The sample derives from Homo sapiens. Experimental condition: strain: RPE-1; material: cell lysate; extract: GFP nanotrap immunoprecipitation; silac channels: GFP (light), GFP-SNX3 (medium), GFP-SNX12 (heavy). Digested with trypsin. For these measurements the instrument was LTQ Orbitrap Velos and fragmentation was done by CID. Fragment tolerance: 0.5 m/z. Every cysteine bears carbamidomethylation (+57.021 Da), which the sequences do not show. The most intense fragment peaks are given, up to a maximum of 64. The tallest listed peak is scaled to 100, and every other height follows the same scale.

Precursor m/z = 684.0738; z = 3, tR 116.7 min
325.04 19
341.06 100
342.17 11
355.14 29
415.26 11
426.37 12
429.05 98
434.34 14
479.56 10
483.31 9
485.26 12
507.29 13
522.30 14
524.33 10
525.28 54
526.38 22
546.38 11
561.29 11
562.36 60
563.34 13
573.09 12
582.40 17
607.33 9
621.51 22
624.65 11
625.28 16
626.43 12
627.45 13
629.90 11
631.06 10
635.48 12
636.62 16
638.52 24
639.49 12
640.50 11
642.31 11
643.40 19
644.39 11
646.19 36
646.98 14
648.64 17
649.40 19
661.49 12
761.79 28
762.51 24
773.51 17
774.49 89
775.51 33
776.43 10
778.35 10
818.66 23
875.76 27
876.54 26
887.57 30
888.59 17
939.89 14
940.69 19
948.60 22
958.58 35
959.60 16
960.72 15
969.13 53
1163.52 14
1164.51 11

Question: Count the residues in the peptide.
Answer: The peptide is 17 residues long.

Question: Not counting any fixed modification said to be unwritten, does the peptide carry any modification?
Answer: Yes. To report: a heavy SILAC label on K7, a heavy SILAC label on R16 and a heavy SILAC label on K17.

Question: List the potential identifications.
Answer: LGEDLNK[Label:13C(6)15N(2)]WQALLVQIR[Label:13C(6)15N(4)]K[Label:13C(6)15N(2)]
ID confidence: 99%
Other possibilities: none close

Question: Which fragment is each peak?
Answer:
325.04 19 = none
341.06 100 = none
342.17 11 = none
355.14 29 = none
415.26 11 = b4
426.37 12 = none
429.05 98 = none
434.34 14 = y3
479.56 10 = none
483.31 9 = none
485.26 12 = none
507.29 13 = none
522.30 14 = none
524.33 10 = none
525.28 54 = none
526.38 22 = none
546.38 11 = none
561.29 11 = none
562.36 60 = y4
563.34 13 = y4 iso1
573.09 12 = none
582.40 17 = b10 2+
607.33 9 = none
621.51 22 = none
624.65 11 = none
625.28 16 = b6-NH3
626.43 12 = none
627.45 13 = none
629.90 11 = none
631.06 10 = none
635.48 12 = none
636.62 16 = none
638.52 24 = none
639.49 12 = none
640.50 11 = none
642.31 11 = b6
643.40 19 = y5-H2O
644.39 11 = y5-H2O iso1
646.19 36 = none
646.98 14 = none
648.64 17 = none
649.40 19 = none
661.49 12 = y5
761.79 28 = none
762.51 24 = none
773.51 17 = none
774.49 89 = y6
775.51 33 = y6 iso1
776.43 10 = none
778.35 10 = b7
818.66 23 = y13 2+
875.76 27 = none
876.54 26 = none
887.57 30 = y7
888.59 17 = y7 iso1
939.89 14 = none
940.69 19 = y15 2+
948.60 22 = b16 2+
958.58 35 = y8
959.60 16 = y8 iso1
960.72 15 = none
969.13 53 = y16 2+
1163.52 14 = b10
1164.51 11 = b10 iso1

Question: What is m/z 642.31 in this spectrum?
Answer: The signal at m/z 642.31 corresponds to b6, namely the first 6 residues (LGEDLN), charge 1+.